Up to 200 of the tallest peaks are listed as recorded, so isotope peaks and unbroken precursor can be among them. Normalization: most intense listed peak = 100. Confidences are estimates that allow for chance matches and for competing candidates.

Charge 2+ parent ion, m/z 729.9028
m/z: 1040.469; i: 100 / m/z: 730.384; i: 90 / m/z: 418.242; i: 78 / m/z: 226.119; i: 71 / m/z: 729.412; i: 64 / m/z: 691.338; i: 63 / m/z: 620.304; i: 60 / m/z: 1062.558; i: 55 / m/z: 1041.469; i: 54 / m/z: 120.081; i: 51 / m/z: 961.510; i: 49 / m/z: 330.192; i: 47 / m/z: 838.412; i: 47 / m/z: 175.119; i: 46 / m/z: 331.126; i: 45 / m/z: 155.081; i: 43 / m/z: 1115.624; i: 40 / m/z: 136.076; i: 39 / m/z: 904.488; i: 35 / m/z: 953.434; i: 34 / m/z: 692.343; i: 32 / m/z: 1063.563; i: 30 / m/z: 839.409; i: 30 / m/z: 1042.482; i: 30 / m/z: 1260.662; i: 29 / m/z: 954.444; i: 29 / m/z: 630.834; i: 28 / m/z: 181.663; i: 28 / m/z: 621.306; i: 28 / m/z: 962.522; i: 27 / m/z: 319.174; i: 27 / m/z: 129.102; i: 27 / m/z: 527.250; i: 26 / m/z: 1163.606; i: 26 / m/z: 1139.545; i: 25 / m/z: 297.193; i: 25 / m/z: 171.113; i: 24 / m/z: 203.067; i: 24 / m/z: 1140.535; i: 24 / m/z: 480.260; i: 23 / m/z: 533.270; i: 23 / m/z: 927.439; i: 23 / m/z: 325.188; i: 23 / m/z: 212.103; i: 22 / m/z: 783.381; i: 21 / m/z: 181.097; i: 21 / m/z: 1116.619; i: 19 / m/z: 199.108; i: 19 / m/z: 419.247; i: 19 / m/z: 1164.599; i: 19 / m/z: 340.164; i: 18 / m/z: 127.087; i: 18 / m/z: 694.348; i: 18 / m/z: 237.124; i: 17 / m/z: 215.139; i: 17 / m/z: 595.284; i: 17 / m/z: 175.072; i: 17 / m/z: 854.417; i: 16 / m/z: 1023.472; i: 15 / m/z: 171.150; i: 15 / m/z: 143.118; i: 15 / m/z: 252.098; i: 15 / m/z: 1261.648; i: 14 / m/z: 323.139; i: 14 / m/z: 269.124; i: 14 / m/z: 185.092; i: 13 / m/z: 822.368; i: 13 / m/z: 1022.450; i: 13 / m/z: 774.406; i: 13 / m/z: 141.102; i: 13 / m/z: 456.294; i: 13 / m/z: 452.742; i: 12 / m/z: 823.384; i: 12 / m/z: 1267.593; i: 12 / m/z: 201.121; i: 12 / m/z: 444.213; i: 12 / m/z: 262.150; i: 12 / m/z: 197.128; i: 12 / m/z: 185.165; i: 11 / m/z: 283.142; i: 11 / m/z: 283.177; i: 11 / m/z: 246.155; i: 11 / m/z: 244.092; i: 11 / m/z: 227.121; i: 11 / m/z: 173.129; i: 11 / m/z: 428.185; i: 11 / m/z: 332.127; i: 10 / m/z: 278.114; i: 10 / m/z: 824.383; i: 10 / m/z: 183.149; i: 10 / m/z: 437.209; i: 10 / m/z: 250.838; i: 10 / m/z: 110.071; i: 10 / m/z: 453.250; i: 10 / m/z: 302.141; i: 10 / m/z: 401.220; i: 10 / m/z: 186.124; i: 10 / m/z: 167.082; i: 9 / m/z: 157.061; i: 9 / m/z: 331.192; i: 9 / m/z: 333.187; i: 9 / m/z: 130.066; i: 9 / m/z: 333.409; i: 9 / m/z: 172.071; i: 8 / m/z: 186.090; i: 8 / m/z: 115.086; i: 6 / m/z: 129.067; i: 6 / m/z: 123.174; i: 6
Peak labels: y1 at 175.119 | y4 at 480.260 | y5 at 595.284 | y6 at 694.348 | y8 at 904.488 | y9 at 961.510 | y10 at 1062.558 | y11 at 1163.606 | y12 at 1260.662 | y12(2+) at 630.834 | a2 at 171.150 | F immonium at 120.081 | y9+i at 962.522 | y10+i at 1063.563 | y11+i at 1164.599
Proposed sequence: VVPTTGPLVDTFGR
Match confidence: firm
Monoisotopic mass: 1457.7878 Da
Explained intensity: 18%
Backbone bonds with an ion: 9 of 13
Protein match: GTP 3',8-cyclase 2 (moaA2, P9WJS1)
Location: 23-36
Stretches of unproven order: P7-L8, T11-G13

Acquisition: The sample derives from Mycobacterium tuberculosis H37Rv. The protease here was trypsin. These spectra were measured on Orbitrap Eclipse.